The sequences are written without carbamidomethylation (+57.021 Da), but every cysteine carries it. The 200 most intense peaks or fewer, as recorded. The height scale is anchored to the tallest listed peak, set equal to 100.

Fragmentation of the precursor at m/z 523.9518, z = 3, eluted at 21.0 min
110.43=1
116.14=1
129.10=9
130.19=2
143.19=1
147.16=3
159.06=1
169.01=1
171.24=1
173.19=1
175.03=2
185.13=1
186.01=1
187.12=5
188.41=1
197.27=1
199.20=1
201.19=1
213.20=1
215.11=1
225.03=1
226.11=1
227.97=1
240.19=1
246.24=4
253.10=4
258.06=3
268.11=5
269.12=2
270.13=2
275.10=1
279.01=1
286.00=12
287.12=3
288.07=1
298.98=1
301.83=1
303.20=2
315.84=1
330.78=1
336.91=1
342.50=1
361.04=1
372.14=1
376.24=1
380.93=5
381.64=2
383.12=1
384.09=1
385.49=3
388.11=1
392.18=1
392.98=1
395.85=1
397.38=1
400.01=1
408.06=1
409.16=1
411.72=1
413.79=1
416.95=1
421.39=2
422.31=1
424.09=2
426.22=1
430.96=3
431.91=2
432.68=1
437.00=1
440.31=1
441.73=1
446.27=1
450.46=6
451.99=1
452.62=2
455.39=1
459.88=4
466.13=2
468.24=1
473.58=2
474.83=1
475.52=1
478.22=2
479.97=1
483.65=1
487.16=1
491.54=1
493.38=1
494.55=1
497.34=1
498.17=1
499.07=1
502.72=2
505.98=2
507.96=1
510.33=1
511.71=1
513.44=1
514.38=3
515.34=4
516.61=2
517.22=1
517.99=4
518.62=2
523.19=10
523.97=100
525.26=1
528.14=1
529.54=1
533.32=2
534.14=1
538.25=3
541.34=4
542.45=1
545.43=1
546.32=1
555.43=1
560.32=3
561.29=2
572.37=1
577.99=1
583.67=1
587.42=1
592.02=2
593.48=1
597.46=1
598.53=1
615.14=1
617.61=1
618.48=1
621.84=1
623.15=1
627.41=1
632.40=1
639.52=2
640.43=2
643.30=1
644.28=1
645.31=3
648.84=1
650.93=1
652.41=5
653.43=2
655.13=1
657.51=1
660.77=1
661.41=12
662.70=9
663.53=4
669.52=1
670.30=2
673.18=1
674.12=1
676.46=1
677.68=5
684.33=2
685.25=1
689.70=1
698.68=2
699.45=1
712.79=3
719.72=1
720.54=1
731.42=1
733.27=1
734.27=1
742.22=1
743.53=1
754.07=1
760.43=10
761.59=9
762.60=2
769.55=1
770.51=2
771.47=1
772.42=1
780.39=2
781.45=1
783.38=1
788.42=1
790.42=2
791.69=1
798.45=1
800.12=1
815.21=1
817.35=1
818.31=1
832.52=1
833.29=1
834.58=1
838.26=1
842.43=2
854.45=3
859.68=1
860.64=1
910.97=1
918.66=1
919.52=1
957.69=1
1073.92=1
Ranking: {"LRPGIDKHDYEVK": 0.99}
Formula: C70H112N20O21
Matched intensity: 10%
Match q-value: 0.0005
Stretches of unproven order: L1-R2, P3-D6, H8-D9, Y10-E11
Peak assignments: y1-H2O at 129.10, y1 at 147.16, y2 at 246.24, b2 at 270.13, y6(2+) at 395.85, y7(2+) at 459.88, y4 at 538.25, b6 at 652.41, b11(2+) at 662.70, b7 at 780.39, b7 13C at 781.45, y6 at 790.42

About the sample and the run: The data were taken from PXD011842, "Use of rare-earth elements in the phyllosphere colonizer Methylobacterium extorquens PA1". Origin (species): Methylorubrum extorquens PA1. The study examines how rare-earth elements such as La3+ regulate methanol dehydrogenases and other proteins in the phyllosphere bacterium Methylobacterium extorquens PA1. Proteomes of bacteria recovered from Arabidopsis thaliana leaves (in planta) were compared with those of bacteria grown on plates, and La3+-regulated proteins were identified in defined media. The proteins were cleaved with trypsin. Mass spectrometer: Orbitrap Fusion. Fragmentation method: HCD. Fragment tolerance: 0.5 m/z.